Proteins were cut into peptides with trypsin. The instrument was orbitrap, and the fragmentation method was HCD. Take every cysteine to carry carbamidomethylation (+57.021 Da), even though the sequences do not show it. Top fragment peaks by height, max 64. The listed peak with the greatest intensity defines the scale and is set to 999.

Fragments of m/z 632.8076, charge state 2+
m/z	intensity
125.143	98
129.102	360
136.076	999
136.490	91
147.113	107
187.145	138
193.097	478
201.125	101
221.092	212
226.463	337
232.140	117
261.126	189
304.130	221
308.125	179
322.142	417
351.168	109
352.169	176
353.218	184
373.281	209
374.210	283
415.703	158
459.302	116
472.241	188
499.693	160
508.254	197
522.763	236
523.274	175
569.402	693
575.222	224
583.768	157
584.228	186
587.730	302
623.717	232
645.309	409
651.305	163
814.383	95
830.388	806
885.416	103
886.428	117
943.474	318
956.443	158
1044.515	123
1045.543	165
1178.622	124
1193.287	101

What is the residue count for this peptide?
It has 11 residues.

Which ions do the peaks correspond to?
232.140  y2
508.254  y4
645.309  y5
830.388  y7
415.703  y7++
943.474  y8
472.241  y8++
1044.515  y9
522.763  y9++
221.092  b2
322.142  b3
304.130  b3-H2O
886.428  b8-H2O
193.097  a2
136.076  imm. Y

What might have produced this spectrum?
GYTLGQHFEGR (secure)

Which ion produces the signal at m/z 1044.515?
The peak at m/z 1044.515 comes from y9, that is, the last 9 residues (TLGQHFEGR), charge 1+.

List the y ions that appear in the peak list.
y2, y4, y5, y7, y8 and y9.

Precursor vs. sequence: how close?
The computed m/z is 632.8071; the error is therefore +0.8 ppm.